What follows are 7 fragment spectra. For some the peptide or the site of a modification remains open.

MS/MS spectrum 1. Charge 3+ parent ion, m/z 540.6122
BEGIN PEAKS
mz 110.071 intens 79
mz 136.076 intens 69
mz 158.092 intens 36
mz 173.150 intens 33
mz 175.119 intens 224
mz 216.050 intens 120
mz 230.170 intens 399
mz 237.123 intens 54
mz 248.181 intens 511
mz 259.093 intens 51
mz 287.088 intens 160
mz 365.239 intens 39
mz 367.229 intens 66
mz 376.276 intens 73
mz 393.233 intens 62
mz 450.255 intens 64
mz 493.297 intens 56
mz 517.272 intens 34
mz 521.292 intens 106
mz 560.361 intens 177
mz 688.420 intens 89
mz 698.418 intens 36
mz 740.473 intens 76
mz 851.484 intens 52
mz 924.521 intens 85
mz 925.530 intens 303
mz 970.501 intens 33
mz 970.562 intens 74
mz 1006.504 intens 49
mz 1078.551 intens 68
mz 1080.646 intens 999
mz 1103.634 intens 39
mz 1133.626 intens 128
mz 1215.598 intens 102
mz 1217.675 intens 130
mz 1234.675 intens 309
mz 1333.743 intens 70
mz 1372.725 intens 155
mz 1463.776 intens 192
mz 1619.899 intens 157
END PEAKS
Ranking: none found
Neutral mass: 1618.815 Da

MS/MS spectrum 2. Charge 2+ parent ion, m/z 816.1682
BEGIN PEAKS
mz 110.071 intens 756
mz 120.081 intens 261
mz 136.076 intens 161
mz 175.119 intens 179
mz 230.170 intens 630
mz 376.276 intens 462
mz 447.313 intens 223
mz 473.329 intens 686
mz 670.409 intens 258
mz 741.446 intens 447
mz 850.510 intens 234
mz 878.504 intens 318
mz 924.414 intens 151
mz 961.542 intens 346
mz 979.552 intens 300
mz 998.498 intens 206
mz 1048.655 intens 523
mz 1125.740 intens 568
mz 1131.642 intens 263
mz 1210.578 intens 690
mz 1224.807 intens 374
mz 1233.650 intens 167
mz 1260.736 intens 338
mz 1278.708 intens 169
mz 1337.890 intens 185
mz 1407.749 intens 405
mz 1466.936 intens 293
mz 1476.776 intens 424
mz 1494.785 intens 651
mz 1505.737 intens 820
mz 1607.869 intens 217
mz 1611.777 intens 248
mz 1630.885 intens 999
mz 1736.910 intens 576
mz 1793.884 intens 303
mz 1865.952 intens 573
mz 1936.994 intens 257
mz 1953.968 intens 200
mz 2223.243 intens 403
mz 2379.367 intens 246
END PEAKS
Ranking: unassigned
Neutral mass: 1630.322 Da

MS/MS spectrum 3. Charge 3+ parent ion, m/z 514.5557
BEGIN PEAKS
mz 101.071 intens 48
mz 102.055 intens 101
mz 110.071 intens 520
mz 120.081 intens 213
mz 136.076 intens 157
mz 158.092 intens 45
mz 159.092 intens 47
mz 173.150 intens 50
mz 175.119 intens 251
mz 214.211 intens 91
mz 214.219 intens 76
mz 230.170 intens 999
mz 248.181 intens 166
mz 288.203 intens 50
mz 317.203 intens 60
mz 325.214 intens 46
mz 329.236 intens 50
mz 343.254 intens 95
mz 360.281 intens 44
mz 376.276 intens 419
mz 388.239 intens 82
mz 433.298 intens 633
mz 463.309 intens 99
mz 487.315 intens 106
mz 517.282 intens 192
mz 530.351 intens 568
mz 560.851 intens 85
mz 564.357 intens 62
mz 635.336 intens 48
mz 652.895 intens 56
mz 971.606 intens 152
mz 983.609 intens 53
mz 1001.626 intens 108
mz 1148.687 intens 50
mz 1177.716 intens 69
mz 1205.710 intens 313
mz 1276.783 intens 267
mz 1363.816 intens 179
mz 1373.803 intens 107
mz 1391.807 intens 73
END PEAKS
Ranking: no reliable match
Neutral mass: 1540.645 Da

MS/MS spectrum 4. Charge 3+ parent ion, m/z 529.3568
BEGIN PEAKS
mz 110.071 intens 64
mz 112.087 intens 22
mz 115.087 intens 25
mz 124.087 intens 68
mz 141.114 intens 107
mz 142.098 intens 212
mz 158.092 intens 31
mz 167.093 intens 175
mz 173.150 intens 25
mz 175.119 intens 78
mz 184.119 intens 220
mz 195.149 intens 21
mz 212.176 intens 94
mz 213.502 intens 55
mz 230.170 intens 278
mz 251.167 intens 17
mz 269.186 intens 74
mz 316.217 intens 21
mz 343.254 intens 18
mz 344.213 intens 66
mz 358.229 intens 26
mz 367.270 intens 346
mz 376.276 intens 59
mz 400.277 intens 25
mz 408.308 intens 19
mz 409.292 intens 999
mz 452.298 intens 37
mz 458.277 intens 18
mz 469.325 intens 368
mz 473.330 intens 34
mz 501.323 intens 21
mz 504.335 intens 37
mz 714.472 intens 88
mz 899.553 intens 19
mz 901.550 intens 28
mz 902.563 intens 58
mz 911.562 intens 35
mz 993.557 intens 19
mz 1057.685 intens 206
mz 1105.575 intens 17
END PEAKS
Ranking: no confident match
Neutral mass: 1585.049 Da

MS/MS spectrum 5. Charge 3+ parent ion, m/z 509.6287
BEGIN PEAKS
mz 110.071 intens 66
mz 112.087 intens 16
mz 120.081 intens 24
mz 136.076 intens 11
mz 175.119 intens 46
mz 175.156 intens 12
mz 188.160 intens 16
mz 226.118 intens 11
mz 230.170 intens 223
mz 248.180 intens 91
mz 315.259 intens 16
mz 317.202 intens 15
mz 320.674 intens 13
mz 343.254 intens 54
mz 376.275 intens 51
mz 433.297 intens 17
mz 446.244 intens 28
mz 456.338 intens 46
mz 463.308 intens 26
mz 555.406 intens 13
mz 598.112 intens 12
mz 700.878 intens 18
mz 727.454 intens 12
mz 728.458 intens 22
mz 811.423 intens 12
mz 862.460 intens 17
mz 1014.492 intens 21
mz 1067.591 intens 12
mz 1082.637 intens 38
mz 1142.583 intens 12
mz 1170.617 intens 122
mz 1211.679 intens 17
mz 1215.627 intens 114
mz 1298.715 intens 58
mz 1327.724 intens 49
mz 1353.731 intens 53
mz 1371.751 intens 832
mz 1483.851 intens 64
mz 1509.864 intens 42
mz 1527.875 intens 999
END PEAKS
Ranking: no confident match
Neutral mass: 1525.864 Da

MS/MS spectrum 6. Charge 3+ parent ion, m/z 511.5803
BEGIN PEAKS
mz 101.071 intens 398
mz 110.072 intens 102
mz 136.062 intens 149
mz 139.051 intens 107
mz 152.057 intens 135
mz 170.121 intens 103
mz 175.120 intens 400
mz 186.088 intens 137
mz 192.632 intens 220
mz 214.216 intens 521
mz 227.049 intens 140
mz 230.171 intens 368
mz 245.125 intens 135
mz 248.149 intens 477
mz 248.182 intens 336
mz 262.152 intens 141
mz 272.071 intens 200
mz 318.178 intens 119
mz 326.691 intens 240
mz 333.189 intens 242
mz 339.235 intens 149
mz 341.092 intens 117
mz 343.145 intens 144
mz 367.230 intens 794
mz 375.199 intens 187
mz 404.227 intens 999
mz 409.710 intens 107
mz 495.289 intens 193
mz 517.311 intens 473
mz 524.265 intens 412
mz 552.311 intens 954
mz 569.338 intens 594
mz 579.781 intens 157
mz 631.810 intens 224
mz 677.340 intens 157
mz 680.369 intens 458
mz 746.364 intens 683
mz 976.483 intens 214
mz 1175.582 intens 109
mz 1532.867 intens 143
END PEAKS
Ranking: unassigned
Neutral mass: 1531.719 Da

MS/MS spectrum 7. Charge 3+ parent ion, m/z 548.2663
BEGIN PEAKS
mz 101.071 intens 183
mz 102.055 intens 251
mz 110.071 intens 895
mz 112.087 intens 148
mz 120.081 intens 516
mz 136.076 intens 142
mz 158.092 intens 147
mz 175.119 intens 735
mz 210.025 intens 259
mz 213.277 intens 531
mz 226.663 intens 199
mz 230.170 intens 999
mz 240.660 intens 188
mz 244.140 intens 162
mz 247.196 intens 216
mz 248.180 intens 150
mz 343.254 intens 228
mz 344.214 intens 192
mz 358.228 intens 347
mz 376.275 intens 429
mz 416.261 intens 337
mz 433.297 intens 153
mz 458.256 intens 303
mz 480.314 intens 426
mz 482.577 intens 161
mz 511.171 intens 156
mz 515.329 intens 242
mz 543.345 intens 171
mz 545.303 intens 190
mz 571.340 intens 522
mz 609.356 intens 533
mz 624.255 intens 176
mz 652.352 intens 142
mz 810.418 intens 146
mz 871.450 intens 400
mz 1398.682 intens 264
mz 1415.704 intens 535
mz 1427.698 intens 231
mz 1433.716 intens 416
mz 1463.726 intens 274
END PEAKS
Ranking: none found
Neutral mass: 1641.777 Da

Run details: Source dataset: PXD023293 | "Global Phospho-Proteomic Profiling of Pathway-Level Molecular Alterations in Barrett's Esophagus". Organism: Homo sapiens. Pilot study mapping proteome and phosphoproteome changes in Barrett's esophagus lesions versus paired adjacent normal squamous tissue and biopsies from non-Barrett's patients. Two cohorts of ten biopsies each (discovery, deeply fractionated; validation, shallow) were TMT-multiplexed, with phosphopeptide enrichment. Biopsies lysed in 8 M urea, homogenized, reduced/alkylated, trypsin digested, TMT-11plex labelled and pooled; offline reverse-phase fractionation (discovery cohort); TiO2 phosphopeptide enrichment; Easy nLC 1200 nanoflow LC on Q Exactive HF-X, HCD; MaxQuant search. Digest: trypsin. The mass spectrometer used for acquisition was Q Exactive HF-X. The peak lists were processed by MaxQuant, which moves fragments of known charge to their 1+ m/z.